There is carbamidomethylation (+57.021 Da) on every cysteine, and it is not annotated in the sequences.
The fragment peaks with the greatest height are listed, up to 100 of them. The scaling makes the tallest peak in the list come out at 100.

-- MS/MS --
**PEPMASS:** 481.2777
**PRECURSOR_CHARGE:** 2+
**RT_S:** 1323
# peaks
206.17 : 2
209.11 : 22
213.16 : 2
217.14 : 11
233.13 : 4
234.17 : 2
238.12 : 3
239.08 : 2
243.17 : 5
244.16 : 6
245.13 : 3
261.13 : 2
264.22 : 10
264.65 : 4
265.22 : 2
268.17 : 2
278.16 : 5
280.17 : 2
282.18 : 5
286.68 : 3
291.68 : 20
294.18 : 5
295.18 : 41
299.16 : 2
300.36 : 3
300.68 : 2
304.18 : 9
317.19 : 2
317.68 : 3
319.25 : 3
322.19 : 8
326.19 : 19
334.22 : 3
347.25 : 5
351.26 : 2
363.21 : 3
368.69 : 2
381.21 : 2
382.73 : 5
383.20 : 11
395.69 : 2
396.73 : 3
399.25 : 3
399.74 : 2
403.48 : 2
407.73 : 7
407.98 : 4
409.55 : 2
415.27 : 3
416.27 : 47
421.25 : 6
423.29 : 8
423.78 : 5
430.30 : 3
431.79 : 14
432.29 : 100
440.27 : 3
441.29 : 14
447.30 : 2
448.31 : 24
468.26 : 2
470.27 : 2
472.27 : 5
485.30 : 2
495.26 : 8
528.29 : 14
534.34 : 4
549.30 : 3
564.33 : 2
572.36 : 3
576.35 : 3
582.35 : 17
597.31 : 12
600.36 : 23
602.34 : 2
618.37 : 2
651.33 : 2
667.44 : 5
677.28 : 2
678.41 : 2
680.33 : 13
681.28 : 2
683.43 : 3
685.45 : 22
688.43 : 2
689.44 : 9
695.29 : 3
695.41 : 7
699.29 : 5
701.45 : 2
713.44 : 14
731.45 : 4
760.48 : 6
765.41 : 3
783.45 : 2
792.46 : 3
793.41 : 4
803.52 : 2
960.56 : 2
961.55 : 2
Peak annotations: 264.22 y2, 351.26 y3, 448.31 y4, 234.17 b2, 347.25 b3, 430.30 y4-H2O, 701.45 y7-H3PO4, 217.14 b2-NH3, 416.27 b4-H3PO4, 600.36 b6-H3PO4, 680.33 b6-H2O, 300.68 b6-H3PO4++, 713.44 b7-H3PO4, 793.41 b7-H2O, 206.17 a2, 319.25 a3, 432.29 precursor-H3PO4++, 472.27 precursor-H2O++, 961.55 precursor
Peptide: R[Label:13C(6)]AIS[Phospho]PSIK[Label:2H(4)] (prob. 0.99)
PTMs: a heavy SILAC label on R1, phosphorylation on S4 and a SILAC label on K8; Calculated mass: 960.5403 Da; Precursor error: +0.6 ppm; Intensity explained: 38%; Backbone bonds with an ion: 5 of 7; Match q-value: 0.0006; Taxon: Homo sapiens; Observed mass: 960.541 Da; Stretches of unproven order: R1-A2, I7-K8

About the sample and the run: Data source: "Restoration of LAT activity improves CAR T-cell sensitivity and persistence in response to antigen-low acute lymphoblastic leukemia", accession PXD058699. This one is from Homo sapiens. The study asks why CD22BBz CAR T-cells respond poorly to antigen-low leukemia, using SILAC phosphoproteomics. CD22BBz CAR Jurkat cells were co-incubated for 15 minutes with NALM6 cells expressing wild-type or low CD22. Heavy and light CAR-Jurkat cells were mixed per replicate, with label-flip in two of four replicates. The sample: strain: Jurkat (CD22BBz CAR clone) co-incubated with NALM6; material: cells; time: 15 min co-incubation; extract: phosphopeptides (TiO2 and Fe-NTA enrichment); fraction: high pH fraction 6. Digestion: trypsin. The mass spectrometer used was Q Exactive HF-X, with HCD as the fragmentation method.